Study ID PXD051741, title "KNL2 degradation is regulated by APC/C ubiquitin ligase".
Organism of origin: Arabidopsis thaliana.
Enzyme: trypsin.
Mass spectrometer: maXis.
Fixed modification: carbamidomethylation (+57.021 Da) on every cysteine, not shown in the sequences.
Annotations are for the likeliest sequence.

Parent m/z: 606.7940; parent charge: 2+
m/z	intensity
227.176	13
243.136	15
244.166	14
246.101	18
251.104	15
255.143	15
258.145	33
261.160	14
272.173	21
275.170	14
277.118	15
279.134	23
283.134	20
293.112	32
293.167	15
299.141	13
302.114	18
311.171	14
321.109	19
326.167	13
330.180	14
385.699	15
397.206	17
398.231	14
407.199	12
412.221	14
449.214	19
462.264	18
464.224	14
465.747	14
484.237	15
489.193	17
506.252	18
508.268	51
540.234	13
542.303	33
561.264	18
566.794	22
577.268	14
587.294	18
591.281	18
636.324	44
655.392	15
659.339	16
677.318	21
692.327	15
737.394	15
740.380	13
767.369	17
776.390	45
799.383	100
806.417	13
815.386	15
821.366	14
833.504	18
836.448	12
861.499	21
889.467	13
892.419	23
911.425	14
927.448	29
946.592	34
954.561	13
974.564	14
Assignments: 508.268 y3 +WFR, 636.324 y4 +Q, 799.383 y5 +Y, 927.448 y6 +Q, 464.224 y6^2+, 577.268 b5, 258.145 a3
Possible identities:
1. GDIQYQWFR [very strong]
PTMs: none; Calculated monoisotopic mass: 1211.5724 Da; Precursor error: +0.9 ppm; Intensity explained: 22%; Bond coverage: 4 of 8; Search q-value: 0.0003; Measured neutral mass: 1211.573 Da